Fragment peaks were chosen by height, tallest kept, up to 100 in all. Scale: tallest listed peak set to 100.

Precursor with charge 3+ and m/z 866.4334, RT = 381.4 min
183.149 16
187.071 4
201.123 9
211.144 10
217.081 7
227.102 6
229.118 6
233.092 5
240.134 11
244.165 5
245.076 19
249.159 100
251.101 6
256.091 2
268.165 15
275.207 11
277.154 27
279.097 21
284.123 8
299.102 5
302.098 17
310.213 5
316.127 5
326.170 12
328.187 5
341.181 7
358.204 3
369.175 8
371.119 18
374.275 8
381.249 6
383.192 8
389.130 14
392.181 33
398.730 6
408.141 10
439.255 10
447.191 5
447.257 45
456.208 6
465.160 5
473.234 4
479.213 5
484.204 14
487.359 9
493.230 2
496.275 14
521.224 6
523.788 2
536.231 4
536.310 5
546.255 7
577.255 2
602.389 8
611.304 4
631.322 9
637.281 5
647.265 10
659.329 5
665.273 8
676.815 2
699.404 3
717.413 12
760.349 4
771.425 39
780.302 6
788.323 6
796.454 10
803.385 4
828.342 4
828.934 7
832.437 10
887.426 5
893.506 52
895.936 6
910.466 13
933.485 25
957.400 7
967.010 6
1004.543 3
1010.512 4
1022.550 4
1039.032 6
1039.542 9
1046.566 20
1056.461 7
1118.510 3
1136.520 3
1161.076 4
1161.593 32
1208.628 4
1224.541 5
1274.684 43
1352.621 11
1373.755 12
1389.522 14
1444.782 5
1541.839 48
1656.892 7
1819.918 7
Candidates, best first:
1) IYDEGSIYDPAVLDITDDDIVKK (0.99)
Theoretical neutral mass: 2596.2796 Da | Bonds covered: 20 of 22 | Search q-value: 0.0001 | Measured neutral mass: 2596.278 Da
Peak labels: 249.159 [a2] | 1541.839 [y14] | 1274.684 [y11] | 771.425 [y14^2] | 392.181 [b3] | 1161.593 [y10] | 277.154 [b2] | 933.485 [y8] | 279.097 [int. YD] | 1046.566 [y9] | 245.076 [int. DE] | 302.098 [int. DEG] | 268.165 [int. PAV] | 496.275 [int. PAVLD] | 389.130 [int. DEGS] | 910.466 [y16^2] | 717.413 [y6] | 1373.755 [y12] | 275.207 [y2] | 408.141 [int. YDE] | 832.437 [y7] | 647.265 [b6-H2O] | 1039.542 [y19^2+i] | 487.359 [y4] | 201.123 [int. SI] | 284.123 [int. DPA] | 383.192 [int. DPAV] | 374.275 [y3] | 602.389 [y5] | 665.273 [b6] | 217.081 [int. TD] | 828.934 [y15^2] | 1056.461 [b9] | 1819.918 [y16] | 1039.032 [y19^2] | 251.101 [int. YD-CO] | 229.118 [int. LD] | 967.010 [y17^2] | 381.249 [int. PAVL] | 521.224 [b4] | 465.160 [int. YDEG] | 1224.541 [b11] | 328.187 [int. VLD] | 637.281 [a6] | 479.213 [int. SIYD] | 1444.782 [y13] | 1010.512 [y18^2] | 187.071 [int. EG] | 1161.076 [y21^2] | 760.349 [b7-H2O] | 699.404 [y6-H2O] | 523.788 [y9^2] | 493.230 [a4]
Looks chimeric with: KPDDWDAEMDGEWEPPLIDNPK (3+, m/z 866.39): 244.165 [y2] | 341.181 [b3] | 456.208 [b4] | 473.234 [y4] | 796.454 [y7] | 893.506 [y8] | 1022.550 [y9] | 1208.628 [y10] | 1389.522 [b12]

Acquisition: Sampled organism(s): Trichoplax sp. H2. The sample: material: whole animals. Peptides were generated by digestion with trypsin. The mass spectrometer used was Q Exactive, with HCD as the fragmentation method.